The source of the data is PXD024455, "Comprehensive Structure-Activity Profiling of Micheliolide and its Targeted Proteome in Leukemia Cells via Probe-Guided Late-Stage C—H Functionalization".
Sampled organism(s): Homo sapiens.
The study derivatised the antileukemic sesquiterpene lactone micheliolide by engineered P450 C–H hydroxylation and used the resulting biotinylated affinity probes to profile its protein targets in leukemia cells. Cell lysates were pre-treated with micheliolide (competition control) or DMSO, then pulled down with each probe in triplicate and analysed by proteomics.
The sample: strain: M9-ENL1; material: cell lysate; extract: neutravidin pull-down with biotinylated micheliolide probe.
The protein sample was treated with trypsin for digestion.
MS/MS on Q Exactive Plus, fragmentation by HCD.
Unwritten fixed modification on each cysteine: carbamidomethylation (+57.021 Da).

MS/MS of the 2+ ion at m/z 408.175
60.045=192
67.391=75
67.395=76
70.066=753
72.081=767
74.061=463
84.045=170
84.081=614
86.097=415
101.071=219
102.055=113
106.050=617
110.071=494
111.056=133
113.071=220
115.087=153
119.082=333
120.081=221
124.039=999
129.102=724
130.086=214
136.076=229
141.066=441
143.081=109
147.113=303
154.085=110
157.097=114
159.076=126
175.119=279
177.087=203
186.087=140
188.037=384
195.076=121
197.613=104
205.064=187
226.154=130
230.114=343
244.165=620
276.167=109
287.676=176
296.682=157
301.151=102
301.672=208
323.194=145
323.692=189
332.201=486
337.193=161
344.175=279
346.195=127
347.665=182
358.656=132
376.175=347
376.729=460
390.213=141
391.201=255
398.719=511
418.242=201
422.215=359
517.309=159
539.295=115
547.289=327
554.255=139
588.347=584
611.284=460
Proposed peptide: GM(ox)GYM(ox)PK (confidence 99%)
Modifications: oxidation on M2 and oxidation on M5 | Calculated monoisotopic mass: 814.3353 Da | Explained intensity: 30% | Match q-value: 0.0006 | Order not shown by the fragments: G1-M2, G3-Y4
Ion assignments: Imm-P 70.07; Imm-K-NH3 84.08; y1-H2O 129.10; y1-NH3 130.09; Imm-Y 136.08; b2-CH4SO 141.07; y1 147.11; b2 205.06; y2-H2O 226.15; y2 244.17; precursor-CH4SO^2 376.18; y3 391.20; y5-CH4SO 547.29; y5 611.28